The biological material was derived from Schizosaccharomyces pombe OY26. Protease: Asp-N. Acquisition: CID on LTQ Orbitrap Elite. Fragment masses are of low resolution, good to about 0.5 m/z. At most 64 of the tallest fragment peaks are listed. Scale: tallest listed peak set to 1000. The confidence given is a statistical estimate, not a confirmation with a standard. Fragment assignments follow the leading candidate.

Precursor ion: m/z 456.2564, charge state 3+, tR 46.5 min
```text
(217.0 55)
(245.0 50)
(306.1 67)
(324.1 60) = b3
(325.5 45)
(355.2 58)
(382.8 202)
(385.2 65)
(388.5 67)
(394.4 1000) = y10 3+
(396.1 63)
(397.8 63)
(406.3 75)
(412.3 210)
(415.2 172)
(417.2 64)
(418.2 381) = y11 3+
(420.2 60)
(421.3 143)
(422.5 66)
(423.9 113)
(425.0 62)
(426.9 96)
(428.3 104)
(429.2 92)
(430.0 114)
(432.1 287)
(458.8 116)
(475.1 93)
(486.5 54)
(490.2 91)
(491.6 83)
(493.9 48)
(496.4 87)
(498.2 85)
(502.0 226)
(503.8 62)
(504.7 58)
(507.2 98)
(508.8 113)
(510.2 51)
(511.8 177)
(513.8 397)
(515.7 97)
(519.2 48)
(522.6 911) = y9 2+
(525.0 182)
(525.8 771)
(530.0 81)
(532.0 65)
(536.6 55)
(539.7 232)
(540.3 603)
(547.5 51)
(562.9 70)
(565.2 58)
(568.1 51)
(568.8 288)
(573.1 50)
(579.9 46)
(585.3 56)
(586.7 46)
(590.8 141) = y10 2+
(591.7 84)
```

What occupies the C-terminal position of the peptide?
Residue: arginine (R).

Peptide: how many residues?
It contains 12 residues.

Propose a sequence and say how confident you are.
DAHQSLLATRVR - firm

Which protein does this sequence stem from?
Pyruvate carboxylase (pyr1, Q9UUE1), residues 579 to 590.